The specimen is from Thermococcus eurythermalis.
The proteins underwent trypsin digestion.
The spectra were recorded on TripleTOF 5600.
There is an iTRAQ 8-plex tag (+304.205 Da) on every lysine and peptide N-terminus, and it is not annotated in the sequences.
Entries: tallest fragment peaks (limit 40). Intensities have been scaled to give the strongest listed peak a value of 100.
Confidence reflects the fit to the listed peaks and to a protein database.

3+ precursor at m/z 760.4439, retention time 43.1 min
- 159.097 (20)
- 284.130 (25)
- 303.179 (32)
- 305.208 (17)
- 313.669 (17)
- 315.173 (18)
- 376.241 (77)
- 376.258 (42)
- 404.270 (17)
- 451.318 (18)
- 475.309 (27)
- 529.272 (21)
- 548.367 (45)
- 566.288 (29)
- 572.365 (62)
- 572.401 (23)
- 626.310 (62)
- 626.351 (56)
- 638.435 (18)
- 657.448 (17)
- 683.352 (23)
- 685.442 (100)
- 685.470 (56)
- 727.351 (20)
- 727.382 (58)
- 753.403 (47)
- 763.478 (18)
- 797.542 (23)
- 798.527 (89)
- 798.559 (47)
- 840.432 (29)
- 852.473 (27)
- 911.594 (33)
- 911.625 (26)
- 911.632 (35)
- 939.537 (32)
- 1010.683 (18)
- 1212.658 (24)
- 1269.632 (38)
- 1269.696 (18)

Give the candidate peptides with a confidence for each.
APVLLLVGTGDVITPPEGAR
Confidence in the match: 99%

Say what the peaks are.
303.179 is y3 +GAR, 529.272 is y5 +PE, 313.669 is y6^2+ +P, 727.382 is y7 +T, 939.537 is y9 +VI, 1269.632 is y13, 572.365 is b3 +APV, 685.442 is b4 +L, 798.527 is b5 +L, 911.625 is b6 +L, 1010.683 is b7 +V, 626.310 is y13-H2O^2+

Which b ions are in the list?
b3, b4, b5, b6 and b7.

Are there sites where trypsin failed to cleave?
Zero.

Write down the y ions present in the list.
y3, y5, y6, y7, y9 and y13.

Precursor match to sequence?
The calculated m/z comes out at 760.4474, for an error of -4.6 ppm.